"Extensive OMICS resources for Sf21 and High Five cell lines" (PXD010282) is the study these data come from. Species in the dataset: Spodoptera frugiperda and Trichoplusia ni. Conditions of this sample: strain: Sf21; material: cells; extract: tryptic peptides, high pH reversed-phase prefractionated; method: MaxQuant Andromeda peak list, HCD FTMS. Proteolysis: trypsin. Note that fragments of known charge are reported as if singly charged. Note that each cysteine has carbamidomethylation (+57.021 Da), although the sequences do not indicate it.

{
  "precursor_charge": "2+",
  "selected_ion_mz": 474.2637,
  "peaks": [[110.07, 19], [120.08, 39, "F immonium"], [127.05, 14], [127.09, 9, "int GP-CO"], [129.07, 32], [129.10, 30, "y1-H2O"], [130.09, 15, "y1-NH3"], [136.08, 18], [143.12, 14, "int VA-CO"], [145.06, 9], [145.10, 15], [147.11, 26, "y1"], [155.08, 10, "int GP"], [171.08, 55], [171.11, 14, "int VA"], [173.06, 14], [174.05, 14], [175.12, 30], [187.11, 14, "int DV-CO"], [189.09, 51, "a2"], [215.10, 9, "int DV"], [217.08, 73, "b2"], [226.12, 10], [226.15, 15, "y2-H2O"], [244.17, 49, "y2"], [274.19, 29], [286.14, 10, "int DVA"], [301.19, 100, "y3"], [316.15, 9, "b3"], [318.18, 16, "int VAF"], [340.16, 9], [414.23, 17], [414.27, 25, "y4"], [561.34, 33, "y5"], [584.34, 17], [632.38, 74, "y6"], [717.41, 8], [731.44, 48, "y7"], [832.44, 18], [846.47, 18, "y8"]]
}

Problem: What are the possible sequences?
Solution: TDVAFIGPK
P(correct): 0.99

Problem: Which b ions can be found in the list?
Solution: b2 and b3.